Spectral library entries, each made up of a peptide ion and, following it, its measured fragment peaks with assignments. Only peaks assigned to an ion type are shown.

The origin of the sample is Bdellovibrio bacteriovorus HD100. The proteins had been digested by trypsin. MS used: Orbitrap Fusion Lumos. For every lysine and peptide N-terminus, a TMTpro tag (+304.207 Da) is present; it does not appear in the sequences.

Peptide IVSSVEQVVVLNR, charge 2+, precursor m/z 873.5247
272.135;69 (y2-NH3)
305.214;286 (whole tag)
327.201;44 (internal QVV)
385.219;58 (y3-NH3)
390.303;366 (a1)
402.245;116 (y3)
418.298;895 (b1)
501.314;105 (y4)
517.366;445 (b2)
600.382;148 (y5)
604.398;164 (b3)
673.417;92 (b4-H2O)
691.429;226 (b4)
699.450;130 (y6)
772.488;57 (b5-H2O)
790.498;195 (b5)
827.508;331 (y7)
864.515;166 (precursor-H2O(2+))
919.539;238 (b6)
956.552;193 (y8)
1047.604;264 (b7)
1055.614;135 (y9)
1142.655;261 (y10)
1146.669;213 (b8)
1229.682;703 (y11)
1245.735;172 (b9)
1311.727;48 (y12-NH3)
1328.750;999 (y12)
1344.795;43 (b10)
Conf.: near certain, 99%

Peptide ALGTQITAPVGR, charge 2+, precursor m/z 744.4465
232.140;103 (y2)
305.214;251 (whole tag)
314.181;49 (y3-NH3)
348.256;304 (a1)
376.251;999 (b1)
411.234;518 (y4-NH3)
428.261;487 (y4)
461.341;82 (a2)
482.270;81 (y5-NH3)
489.335;483 (b2)
499.298;376 (y5)
546.357;162 (b3)
600.345;338 (y6)
647.403;286 (b4)
713.429;226 (y7)
735.441;338 (precursor-H2O(2+))
775.462;589 (b5)
824.460;75 (y8-NH3)
841.486;182 (y8)
888.545;347 (b6)
924.525;51 (y9-H2O)
942.531;203 (y9)
971.587;95 (b7-H2O)
989.592;415 (b7)
999.556;879 (y10)
1042.617;203 (b8-H2O)
1060.630;385 (b8)
1095.623;65 (y11-NH3)
1112.641;941 (y11)
Conf.: near certain, 99%

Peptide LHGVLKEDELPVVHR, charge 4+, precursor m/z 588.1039
175.119;489 (y1)
278.182;540 (b2(2+))
304.187;156 (y5(2+))
305.213;361 (whole tag)
306.692;999 (b3(2+))
356.227;376 (b4(2+))
390.304;144 (a1)
411.247;137 (y3)
418.298;678 (b1)
419.617;183 (b6(3+))
419.948;193 (b6(3+) iso1)
462.629;162 (b7(3+))
607.366;919 (y5)
612.377;109 (b3)
711.449;281 (b4)
750.952;105 (b8(2+))
763.435;179 (y10(2+))
815.478;191 (b9(2+))
819.977;131 (y11(2+))
820.476;163 (y11(2+) iso1)
849.493;180 (y7)
1093.562;114 (y9)
Conf.: near certain, 99%